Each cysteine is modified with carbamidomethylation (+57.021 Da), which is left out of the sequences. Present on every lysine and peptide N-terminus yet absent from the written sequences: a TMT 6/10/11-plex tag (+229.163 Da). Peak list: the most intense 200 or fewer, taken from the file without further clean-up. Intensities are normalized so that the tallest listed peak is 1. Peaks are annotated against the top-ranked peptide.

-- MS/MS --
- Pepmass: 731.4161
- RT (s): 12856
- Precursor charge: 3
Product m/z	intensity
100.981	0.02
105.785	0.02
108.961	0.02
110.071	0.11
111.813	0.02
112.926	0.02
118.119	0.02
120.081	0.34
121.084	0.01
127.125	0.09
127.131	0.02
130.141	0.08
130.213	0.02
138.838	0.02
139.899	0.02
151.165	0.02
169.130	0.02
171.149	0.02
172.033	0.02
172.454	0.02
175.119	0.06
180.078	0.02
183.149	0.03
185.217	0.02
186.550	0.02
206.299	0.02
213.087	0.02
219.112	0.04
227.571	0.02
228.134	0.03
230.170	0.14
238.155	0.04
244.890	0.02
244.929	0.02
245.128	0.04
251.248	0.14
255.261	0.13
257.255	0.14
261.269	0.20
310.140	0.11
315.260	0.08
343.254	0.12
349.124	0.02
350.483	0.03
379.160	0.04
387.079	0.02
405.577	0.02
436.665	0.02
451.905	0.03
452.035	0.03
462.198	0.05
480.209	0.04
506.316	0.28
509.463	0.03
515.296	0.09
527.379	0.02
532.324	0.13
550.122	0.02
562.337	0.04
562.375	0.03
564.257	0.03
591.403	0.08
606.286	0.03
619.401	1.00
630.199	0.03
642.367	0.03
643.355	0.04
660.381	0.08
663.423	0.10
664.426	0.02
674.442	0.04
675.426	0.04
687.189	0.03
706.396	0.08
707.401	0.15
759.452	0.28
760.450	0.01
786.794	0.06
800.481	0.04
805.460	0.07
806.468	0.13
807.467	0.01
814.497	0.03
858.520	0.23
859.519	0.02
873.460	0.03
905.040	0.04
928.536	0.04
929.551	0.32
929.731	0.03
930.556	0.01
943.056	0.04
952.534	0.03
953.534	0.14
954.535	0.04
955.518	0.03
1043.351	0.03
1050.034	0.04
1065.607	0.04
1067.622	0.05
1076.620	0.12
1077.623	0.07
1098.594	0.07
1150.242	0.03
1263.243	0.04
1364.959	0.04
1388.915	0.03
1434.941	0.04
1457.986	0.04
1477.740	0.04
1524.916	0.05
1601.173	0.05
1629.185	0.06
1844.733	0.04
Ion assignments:
175.119 → y1
532.324 → y4
660.381 → y5
759.452 → y6
858.520 → y7
929.551 → y8
1076.620 → y9
343.254 → b1
506.316 → b2
619.401 → b3
928.536 → b6
515.296 → y4-NH3
643.355 → y5-NH3
1098.594 → b8-H2O
315.260 → a1
591.403 → a3
213.087 → int. PD
219.112 → int. FA
228.134 → int. VQ
245.128 → int. PF
310.140 → int. PPD
120.081 → immonium F
230.170 → intact tag
127.125 → tag reporter
127.131 → tag reporter
130.141 → tag reporter
121.084 → immonium F isotope
760.450 → y6 isotope
859.519 → y7 isotope
930.556 → y8 isotope
1077.623 → y9 isotope
Best candidate: IYLPPDSTFAVVQPFIR, very strong
Elemental formula: C103[13C]4H163N22[15N]O26 | Monoisotopic mass: 2191.2244 Da | Precursor mass error: +0.9 ppm | Explained intensity: 53% | Bond coverage: 11 of 16 | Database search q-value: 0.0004 | Protein match: Mitochondria-eating protein (MGAL_10B062351, A0A8B6E895) | Species: Mytilus galloprovincialis | Measured neutral mass: 2191.226 Da | Order not fixed by the main ion series: P4-D6, S7-T8, P14-I16

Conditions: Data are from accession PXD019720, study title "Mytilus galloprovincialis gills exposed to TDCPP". Species of origin: Mytilus galloprovincialis. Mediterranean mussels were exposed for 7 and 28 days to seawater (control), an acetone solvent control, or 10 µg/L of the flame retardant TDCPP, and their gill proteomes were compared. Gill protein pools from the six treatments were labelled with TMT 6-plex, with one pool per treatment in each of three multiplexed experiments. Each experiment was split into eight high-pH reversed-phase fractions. Recorded for this sample: run type: fraction series; material: gills; mixed conditions: control, solvent control (acetone) and TDCPP 10 µg/L at 7 and 28 days; extract: high pH reversed-phase peptide fraction; fraction: fraction 8. The proteins were cleaved with trypsin. The experiment used LTQ Orbitrap Elite as its mass spectrometer.